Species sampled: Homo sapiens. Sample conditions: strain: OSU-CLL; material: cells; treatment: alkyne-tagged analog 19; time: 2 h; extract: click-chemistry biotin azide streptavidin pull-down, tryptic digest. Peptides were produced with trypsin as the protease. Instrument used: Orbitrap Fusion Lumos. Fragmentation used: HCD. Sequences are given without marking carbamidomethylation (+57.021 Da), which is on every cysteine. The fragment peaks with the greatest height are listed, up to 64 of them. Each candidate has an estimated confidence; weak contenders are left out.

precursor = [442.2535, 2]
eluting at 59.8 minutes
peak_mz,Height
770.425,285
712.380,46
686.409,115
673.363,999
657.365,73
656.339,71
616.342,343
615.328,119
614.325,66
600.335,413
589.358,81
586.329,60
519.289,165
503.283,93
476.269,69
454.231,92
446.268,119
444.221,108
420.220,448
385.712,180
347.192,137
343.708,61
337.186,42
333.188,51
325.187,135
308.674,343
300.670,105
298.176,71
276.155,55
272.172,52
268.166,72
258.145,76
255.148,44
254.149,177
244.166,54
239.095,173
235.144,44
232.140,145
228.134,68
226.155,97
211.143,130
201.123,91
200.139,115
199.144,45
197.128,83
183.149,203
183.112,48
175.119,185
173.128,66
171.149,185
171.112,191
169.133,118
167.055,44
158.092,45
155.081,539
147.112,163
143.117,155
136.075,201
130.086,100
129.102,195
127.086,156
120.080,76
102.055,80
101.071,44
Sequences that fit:
1) LPGPVSSAR (prob. 99%)
Modifications: none; Elemental formula: C38H66N12O12; Calculated mass: 882.4923 Da; Precursor mass error: +0.1 ppm; Intensity explained: 38%; Protein's organism: Homo sapiens; Precursor neutral mass: 882.492 Da
Fragment matches: y1 +R = 175.12, y3 +SA = 333.19, y4 +S = 420.22, y5 +V = 519.29, y6 +P = 616.34, y6 2+ = 308.67, y7 +G = 673.36, y7 2+ = 337.19, y8 2+ +P = 385.71, b2 +LP = 211.14, b3 +G = 268.17, y1-NH3 = 158.09, y7-NH3 = 656.34, a2 = 183.15, internal GPV = 254.15